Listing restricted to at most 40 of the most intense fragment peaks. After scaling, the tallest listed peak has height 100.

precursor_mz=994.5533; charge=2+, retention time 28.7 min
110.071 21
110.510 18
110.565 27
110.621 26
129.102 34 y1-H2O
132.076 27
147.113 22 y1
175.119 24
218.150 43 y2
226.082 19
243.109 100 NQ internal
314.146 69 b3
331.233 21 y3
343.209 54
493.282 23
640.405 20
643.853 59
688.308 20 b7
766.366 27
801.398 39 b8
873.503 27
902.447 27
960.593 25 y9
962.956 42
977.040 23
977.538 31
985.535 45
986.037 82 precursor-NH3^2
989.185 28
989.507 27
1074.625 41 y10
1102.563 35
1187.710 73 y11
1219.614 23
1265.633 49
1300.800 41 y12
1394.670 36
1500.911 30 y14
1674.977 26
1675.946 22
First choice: ANQACSLILNGRITTTLAK
Confidence: 99%
Modifications: none
Elemental formula: C84H150N26O27S
Calculated monoisotopic mass: 1987.0884 Da
Matched intensity: 45%
Bond coverage: 9 of 18
Protein match: Large ribosomal subunit protein bL17 (rplQ, B2UL54)
Protein's organism: Akkermansia muciniphila
Termini: one end was not made by the enzyme
Order not fixed by the main ion series: A1-Q3, A4-C5, S6-L7, G11-T16

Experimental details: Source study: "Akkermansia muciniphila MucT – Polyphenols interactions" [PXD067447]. organism=Akkermansia muciniphila ATCC BAA-835. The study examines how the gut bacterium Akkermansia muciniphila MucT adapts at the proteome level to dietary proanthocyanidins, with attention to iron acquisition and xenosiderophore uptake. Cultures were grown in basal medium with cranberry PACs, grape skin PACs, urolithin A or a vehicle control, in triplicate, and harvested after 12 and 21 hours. The sample: strain: MucT (ATCC BAA-835); material: cells; medium: basal medium; treatment: vehicle control; time: 21 h. The proteins were cleaved with trypsin. Acquisition: HCD on Orbitrap Exploris 480.